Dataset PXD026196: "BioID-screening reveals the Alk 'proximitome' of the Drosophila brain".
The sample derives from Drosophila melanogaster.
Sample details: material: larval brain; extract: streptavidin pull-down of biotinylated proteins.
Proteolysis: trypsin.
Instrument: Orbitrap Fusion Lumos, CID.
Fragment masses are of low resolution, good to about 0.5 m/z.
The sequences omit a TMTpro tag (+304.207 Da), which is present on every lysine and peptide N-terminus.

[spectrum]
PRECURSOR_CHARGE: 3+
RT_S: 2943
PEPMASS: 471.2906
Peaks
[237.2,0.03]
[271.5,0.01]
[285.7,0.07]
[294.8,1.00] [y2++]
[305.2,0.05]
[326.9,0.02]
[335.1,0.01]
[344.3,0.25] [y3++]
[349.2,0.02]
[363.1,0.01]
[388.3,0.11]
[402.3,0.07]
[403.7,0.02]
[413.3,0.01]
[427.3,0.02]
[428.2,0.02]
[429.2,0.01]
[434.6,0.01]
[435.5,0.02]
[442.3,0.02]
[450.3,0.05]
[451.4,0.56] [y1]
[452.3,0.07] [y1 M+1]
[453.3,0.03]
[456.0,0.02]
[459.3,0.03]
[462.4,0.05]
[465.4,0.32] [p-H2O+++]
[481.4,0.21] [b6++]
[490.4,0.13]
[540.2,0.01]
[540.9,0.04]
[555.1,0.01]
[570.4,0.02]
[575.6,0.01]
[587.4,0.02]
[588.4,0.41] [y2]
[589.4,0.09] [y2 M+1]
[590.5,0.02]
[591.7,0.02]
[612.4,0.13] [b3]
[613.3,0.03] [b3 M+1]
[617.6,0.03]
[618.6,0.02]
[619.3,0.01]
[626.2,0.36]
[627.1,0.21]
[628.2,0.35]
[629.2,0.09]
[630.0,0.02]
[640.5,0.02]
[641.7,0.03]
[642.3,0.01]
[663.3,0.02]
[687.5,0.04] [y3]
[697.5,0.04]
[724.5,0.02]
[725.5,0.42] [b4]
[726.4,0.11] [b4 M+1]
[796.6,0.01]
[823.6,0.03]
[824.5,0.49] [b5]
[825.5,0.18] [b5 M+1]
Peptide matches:
* YSGIVHK, probability 95%
Elemental formula: C53[13C]14H108N12[15N]4O16
Explained intensity: 66%
Bond coverage: 4 of 6
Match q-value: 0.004
Measured neutral mass: 1410.850 Da